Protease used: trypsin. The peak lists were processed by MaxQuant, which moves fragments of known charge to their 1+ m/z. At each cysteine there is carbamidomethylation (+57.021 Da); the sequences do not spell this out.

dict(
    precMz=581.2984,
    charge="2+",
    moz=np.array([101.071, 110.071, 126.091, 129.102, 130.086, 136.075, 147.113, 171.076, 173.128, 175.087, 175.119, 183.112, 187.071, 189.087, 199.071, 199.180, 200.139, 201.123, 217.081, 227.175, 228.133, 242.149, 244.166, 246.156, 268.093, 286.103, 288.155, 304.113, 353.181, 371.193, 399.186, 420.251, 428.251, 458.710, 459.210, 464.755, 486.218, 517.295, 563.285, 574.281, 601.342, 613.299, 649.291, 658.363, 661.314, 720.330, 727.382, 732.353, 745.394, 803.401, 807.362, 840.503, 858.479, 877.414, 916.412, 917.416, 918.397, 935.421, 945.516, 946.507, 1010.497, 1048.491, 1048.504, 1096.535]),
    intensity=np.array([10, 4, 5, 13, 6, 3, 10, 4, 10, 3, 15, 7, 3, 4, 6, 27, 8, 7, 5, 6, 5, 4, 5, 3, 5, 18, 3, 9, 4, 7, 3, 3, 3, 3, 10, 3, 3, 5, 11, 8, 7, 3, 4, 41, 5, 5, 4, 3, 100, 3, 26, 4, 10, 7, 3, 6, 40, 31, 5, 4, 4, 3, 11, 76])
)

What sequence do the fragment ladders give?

The uncharged mass of the precursor at m/z 581.2984 (2+) is 1160.582 Da.

For the y series, read from the C-terminus and start from water plus a proton (19.018):
y1 147.113: +128.095 = K
y(n) 649.291: +502.178 = an unassigned stretch
y(n) 720.330: +71.039 = A
y(n) 807.362: +87.032 = S
y(n) 935.421: +128.059 = Q
y(n) 1048.504: +113.083 = L/I
From the end of the y ladder to the whole peptide (MH+): 113.09 = L/I

So far the sequence reads LLQSA[gap 502.178]K, with masses in place of the unread parts. L is written for L/I.

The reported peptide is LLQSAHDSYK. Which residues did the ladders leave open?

Gap 502.178 -> HDSY (502.181)
The peptide's calculated mass is 1160.583 Da.

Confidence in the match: 98%
Peak annotations:
- imm(Q), 101.071
- imm(H), 110.071
- y1-H2O, 129.102
- y1-NH3, 130.086
- imm(Y), 136.075
- y1, 147.113
- a2, 199.180
- b2, 227.175
- y8-H2O^2+, 459.210
- y5, 649.291
- y6, 720.330
- y7, 807.362
- y8-H2O, 917.416
- y8-NH3, 918.397
- y8, 935.421
- y9, 1048.504
Apparently also in the isolation window: ESSISGGGQIAR/2 at m/z 581.30, with y1 175.119, b2 217.081, y2 246.156, b3 304.113, y6 601.342, y7 658.363, y8 745.394, y9 858.479, y10 945.516